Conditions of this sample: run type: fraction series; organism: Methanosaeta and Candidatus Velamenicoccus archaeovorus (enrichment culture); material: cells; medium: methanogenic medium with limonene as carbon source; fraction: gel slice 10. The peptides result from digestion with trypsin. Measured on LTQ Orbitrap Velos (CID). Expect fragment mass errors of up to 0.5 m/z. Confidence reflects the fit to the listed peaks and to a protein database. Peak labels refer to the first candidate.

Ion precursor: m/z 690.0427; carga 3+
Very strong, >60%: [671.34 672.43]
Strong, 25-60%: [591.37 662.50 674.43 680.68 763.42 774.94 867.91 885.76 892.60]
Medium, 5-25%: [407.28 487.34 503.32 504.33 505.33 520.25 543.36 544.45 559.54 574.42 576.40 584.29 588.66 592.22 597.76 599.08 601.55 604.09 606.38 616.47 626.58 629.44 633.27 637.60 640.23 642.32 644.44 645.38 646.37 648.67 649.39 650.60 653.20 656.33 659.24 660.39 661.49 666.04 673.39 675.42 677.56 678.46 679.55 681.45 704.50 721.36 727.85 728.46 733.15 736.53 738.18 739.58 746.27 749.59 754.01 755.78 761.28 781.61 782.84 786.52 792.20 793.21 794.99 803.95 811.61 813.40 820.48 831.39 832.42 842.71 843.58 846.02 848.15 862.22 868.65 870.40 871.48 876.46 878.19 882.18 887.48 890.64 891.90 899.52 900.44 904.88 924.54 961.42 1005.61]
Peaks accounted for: y3 +FLK = 407.28, y7 = 763.42, y8 +E = 892.60, y9 +I = 1005.61, y15++ = 867.91, b6-H2O = 672.43, b4 or y4 = 520.25, y5 or b5 = 591.37, y13++ or b13++ = 739.58, y14++ or b14++ = 774.94, b6-H2O 13C = 673.39
Top candidate: GYLWAVPYIIEGDAIFLK
Match confidence: very strong
Mods: none | Chemical formula: C103H150N20O25 | Calculated mass: 2067.1081 Da | Error: -0.9 ppm | Cleavages seen: 5 of 17 | Precursor neutral mass: 2067.106 Da | Residues whose order the peaks leave open: G1-L3, W4-I9, G12-I15, F16-K18